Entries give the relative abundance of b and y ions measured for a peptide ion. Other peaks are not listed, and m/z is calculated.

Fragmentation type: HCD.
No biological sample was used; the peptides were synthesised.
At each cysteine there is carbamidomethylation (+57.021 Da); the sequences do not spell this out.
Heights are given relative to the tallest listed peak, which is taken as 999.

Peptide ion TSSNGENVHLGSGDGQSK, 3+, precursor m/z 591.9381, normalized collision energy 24
mz: 793.364 | relInt: 999 | ion: y(16)^2
mz: 592.271 | relInt: 400 | ion: b(12)^2
mz: 692.826 | relInt: 290 | ion: y(14)^2
mz: 189.087 | relInt: 250 | ion: b(2)
mz: 749.848 | relInt: 240 | ion: y(15)^2
mz: 836.880 | relInt: 170 | ion: y(17)^2
mz: 599.794 | relInt: 100 | ion: y(12)^2
mz: 735.327 | relInt: 80 | ion: y(8)
mz: 493.239 | relInt: 50 | ion: y(10)^2
mz: 848.411 | relInt: 50 | ion: y(9)
mz: 419.225 | relInt: 30 | ion: y(4)
mz: 542.773 | relInt: 30 | ion: y(11)^2
mz: 664.315 | relInt: 30 | ion: y(13)^2
mz: 985.470 | relInt: 30 | ion: y(10)
mz: 147.113 | relInt: 20 | ion: y(1)
mz: 678.305 | relInt: 20 | ion: y(7)
mz: 390.162 | relInt: 10 | ion: b(4)
mz: 463.702 | relInt: 10 | ion: b(9)^2

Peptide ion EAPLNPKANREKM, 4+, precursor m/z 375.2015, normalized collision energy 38
mz: 748.377 | relInt: 999 | ion: y(6)
mz: 487.266 | relInt: 856 | ion: y(8)^2
mz: 438.740 | relInt: 337 | ion: y(7)^2
mz: 876.472 | relInt: 311 | ion: y(7)
mz: 973.525 | relInt: 272 | ion: y(8)
mz: 677.340 | relInt: 234 | ion: y(5)
mz: 150.058 | relInt: 208 | ion: y(1)
mz: 278.153 | relInt: 117 | ion: y(2)
mz: 544.287 | relInt: 117 | ion: y(9)^2
mz: 374.692 | relInt: 78 | ion: y(6)^2
mz: 563.297 | relInt: 52 | ion: y(4)
mz: 201.087 | relInt: 39 | ion: b(2)
mz: 407.196 | relInt: 39 | ion: y(3)
mz: 411.229 | relInt: 39 | ion: b(8)^2
mz: 546.301 | relInt: 39 | ion: b(10)^2
mz: 433.240 | relInt: 26 | ion: y(11)^3
mz: 600.830 | relInt: 26 | ion: y(10)^2
mz: 339.174 | relInt: 13 | ion: y(5)^2

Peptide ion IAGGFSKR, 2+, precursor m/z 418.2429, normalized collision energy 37
mz: 722.394 | relInt: 999 | ion: y(7)
mz: 651.357 | relInt: 839 | ion: y(6)
mz: 175.119 | relInt: 649 | ion: y(1)
mz: 326.182 | relInt: 260 | ion: y(6)^2
mz: 390.246 | relInt: 210 | ion: y(3)
mz: 185.128 | relInt: 200 | ion: b(2)
mz: 361.701 | relInt: 180 | ion: y(7)^2
mz: 297.672 | relInt: 80 | ion: y(5)^2
mz: 594.336 | relInt: 80 | ion: y(5)
mz: 269.161 | relInt: 60 | ion: y(4)^2
mz: 242.150 | relInt: 40 | ion: b(3)

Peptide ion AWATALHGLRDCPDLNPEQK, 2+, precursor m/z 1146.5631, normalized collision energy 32
mz: 501.267 | relInt: 999 | ion: y(4)
mz: 1791.881 | relInt: 360 | ion: y(15)
mz: 896.433 | relInt: 340 | ion: b(16)^2
mz: 1564.733 | relInt: 280 | ion: b(14)
mz: 728.394 | relInt: 230 | ion: y(6)
mz: 1009.481 | relInt: 230 | ion: b(18)^2
mz: 275.171 | relInt: 190 | ion: y(2)
mz: 1073.510 | relInt: 190 | ion: b(19)^2
mz: 1192.622 | relInt: 180 | ion: b(11)
mz: 839.902 | relInt: 170 | ion: y(14)^2
mz: 1541.738 | relInt: 170 | ion: y(13)
mz: 1678.797 | relInt: 160 | ion: y(14)
mz: 615.310 | relInt: 150 | ion: y(5)
mz: 751.389 | relInt: 130 | ion: b(7)
mz: 782.870 | relInt: 130 | ion: b(14)^2
mz: 1018.005 | relInt: 110 | ion: y(18)^2
mz: 839.412 | relInt: 80 | ion: b(15)^2
mz: 940.473 | relInt: 80 | ion: y(8)
mz: 982.486 | relInt: 80 | ion: y(17)^2
mz: 1100.504 | relInt: 80 | ion: y(9)
mz: 329.161 | relInt: 70 | ion: b(3)
mz: 614.330 | relInt: 70 | ion: b(6)
mz: 258.124 | relInt: 60 | ion: b(2)
mz: 1677.817 | relInt: 60 | ion: b(15)
mz: 944.960 | relInt: 50 | ion: b(17)^2
mz: 1352.653 | relInt: 50 | ion: b(12)
mz: 931.963 | relInt: 40 | ion: y(16)^2
mz: 1077.595 | relInt: 40 | ion: b(10)

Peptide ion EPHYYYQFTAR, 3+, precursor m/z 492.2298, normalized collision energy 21
mz: 494.272 | relInt: 999 | ion: y(4)
mz: 347.204 | relInt: 460 | ion: y(3)
mz: 622.331 | relInt: 200 | ion: y(5)
mz: 247.640 | relInt: 120 | ion: y(4)^2
mz: 491.209 | relInt: 120 | ion: b(7)^2
mz: 246.156 | relInt: 100 | ion: y(2)
mz: 853.352 | relInt: 100 | ion: b(6)
mz: 690.288 | relInt: 80 | ion: b(5)
mz: 427.179 | relInt: 60 | ion: b(6)^2
mz: 311.669 | relInt: 50 | ion: y(5)^2
mz: 981.410 | relInt: 50 | ion: b(7)
mz: 175.119 | relInt: 30 | ion: y(1)
mz: 393.201 | relInt: 30 | ion: y(6)^2
mz: 174.106 | relInt: 20 | ion: y(3)^2
mz: 564.743 | relInt: 20 | ion: b(8)^2
mz: 527.225 | relInt: 10 | ion: b(4)
mz: 624.793 | relInt: 10 | ion: y(9)^2
mz: 785.394 | relInt: 10 | ion: y(6)

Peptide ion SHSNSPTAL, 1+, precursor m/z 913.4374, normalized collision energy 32
mz: 225.098 | relInt: 999 | ion: b(2)
mz: 513.205 | relInt: 949 | ion: b(5)
mz: 401.239 | relInt: 549 | ion: y(4)
mz: 426.173 | relInt: 400 | ion: b(4)
mz: 312.130 | relInt: 350 | ion: b(3)
mz: 782.343 | relInt: 290 | ion: b(8)
mz: 488.271 | relInt: 160 | ion: y(5)
mz: 826.405 | relInt: 100 | ion: y(8)
mz: 711.306 | relInt: 90 | ion: b(7)
mz: 610.258 | relInt: 80 | ion: b(6)
mz: 689.346 | relInt: 60 | ion: y(7)

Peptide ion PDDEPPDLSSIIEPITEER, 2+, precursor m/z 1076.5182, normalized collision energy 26
mz: 848.444 | relInt: 999 | ion: y(15)^2
mz: 744.389 | relInt: 350 | ion: y(6)
mz: 457.157 | relInt: 260 | ion: b(4)
mz: 873.431 | relInt: 210 | ion: y(7)
mz: 986.515 | relInt: 170 | ion: y(8)
mz: 1273.663 | relInt: 150 | ion: y(11)
mz: 554.209 | relInt: 110 | ion: b(5)
mz: 766.289 | relInt: 110 | ion: b(7)
mz: 879.373 | relInt: 110 | ion: b(8)
mz: 1186.631 | relInt: 80 | ion: y(10)
mz: 1386.747 | relInt: 80 | ion: y(12)
mz: 1408.648 | relInt: 80 | ion: b(13)
mz: 328.114 | relInt: 70 | ion: b(3)
mz: 534.252 | relInt: 70 | ion: y(4)
mz: 1279.605 | relInt: 70 | ion: b(12)
mz: 966.405 | relInt: 60 | ion: b(9)
mz: 1099.599 | relInt: 50 | ion: y(9)
mz: 1166.521 | relInt: 50 | ion: b(11)
mz: 1598.827 | relInt: 50 | ion: y(14)
mz: 1695.880 | relInt: 50 | ion: y(15)
mz: 175.119 | relInt: 40 | ion: y(1)
mz: 304.162 | relInt: 40 | ion: y(2)
mz: 213.087 | relInt: 30 | ion: b(2)
mz: 433.204 | relInt: 30 | ion: y(3)
mz: 1053.437 | relInt: 30 | ion: b(10)
mz: 912.965 | relInt: 20 | ion: y(16)^2
mz: 799.917 | relInt: 10 | ion: y(14)^2
mz: 1501.774 | relInt: 10 | ion: y(13)

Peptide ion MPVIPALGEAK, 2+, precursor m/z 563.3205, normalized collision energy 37
mz: 685.388 | relInt: 999 | ion: y(7)
mz: 328.169 | relInt: 619 | ion: b(3)
mz: 798.472 | relInt: 210 | ion: y(8)
mz: 517.298 | relInt: 150 | ion: y(5)
mz: 404.214 | relInt: 140 | ion: y(4)
mz: 218.150 | relInt: 100 | ion: y(2)
mz: 229.101 | relInt: 100 | ion: b(2)
mz: 897.540 | relInt: 80 | ion: y(9)
mz: 588.335 | relInt: 70 | ion: y(6)
mz: 994.593 | relInt: 70 | ion: y(10)
mz: 343.198 | relInt: 60 | ion: y(7)^2
mz: 441.253 | relInt: 50 | ion: b(4)
mz: 147.113 | relInt: 40 | ion: y(1)
mz: 347.193 | relInt: 30 | ion: y(3)
mz: 497.800 | relInt: 20 | ion: y(10)^2

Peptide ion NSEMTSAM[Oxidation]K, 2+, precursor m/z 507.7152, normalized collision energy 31
mz: 684.305 | relInt: 999 | ion: y(6)
mz: 813.348 | relInt: 849 | ion: y(7)
mz: 202.082 | relInt: 699 | ion: b(2)
mz: 147.113 | relInt: 589 | ion: y(1)
mz: 553.265 | relInt: 509 | ion: y(5)
mz: 452.217 | relInt: 360 | ion: y(4)
mz: 900.380 | relInt: 280 | ion: y(8)
mz: 331.125 | relInt: 270 | ion: b(3)
mz: 294.148 | relInt: 220 | ion: y(2)
mz: 365.185 | relInt: 220 | ion: y(3)

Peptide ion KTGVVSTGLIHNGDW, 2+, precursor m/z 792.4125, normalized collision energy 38
mz: 628.247 | relInt: 999 | ion: y(5)
mz: 205.097 | relInt: 263 | ion: y(1)
mz: 843.493 | relInt: 245 | ion: b(9)
mz: 956.578 | relInt: 228 | ion: b(10)
mz: 386.240 | relInt: 193 | ion: b(4)
mz: 230.150 | relInt: 175 | ion: b(2)
mz: 1099.517 | relInt: 158 | ion: y(10)
mz: 485.308 | relInt: 123 | ion: b(5)
mz: 741.331 | relInt: 123 | ion: y(6)
mz: 911.437 | relInt: 105 | ion: y(8)
mz: 287.171 | relInt: 88 | ion: b(3)
mz: 320.124 | relInt: 88 | ion: y(2)
mz: 1198.585 | relInt: 88 | ion: y(11)
mz: 572.340 | relInt: 70 | ion: b(6)
mz: 730.409 | relInt: 70 | ion: b(8)
mz: 491.188 | relInt: 53 | ion: y(4)
mz: 547.322 | relInt: 53 | ion: b(11)^2
mz: 673.388 | relInt: 53 | ion: b(7)
mz: 1012.485 | relInt: 53 | ion: y(9)
mz: 690.367 | relInt: 35 | ion: b(14)^2
mz: 1093.636 | relInt: 35 | ion: b(11)
mz: 1354.675 | relInt: 35 | ion: y(13)
mz: 1455.723 | relInt: 35 | ion: y(14)

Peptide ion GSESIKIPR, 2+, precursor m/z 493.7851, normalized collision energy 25
mz: 513.351 | relInt: 999 | ion: y(4)
mz: 357.237 | relInt: 460 | ion: y(6)^2
mz: 272.172 | relInt: 450 | ion: y(2)
mz: 385.256 | relInt: 440 | ion: y(3)
mz: 421.758 | relInt: 400 | ion: y(7)^2
mz: 713.467 | relInt: 330 | ion: y(6)
mz: 626.435 | relInt: 280 | ion: y(5)
mz: 715.398 | relInt: 240 | ion: b(7)
mz: 361.135 | relInt: 200 | ion: b(4)
mz: 465.274 | relInt: 170 | ion: y(8)^2
mz: 474.219 | relInt: 120 | ion: b(5)
mz: 145.061 | relInt: 100 | ion: b(2)
mz: 274.103 | relInt: 80 | ion: b(3)
mz: 842.509 | relInt: 80 | ion: y(7)
mz: 175.119 | relInt: 50 | ion: y(1)
mz: 313.721 | relInt: 30 | ion: y(5)^2
mz: 602.314 | relInt: 30 | ion: b(6)
mz: 257.179 | relInt: 20 | ion: y(4)^2
mz: 812.451 | relInt: 20 | ion: b(8)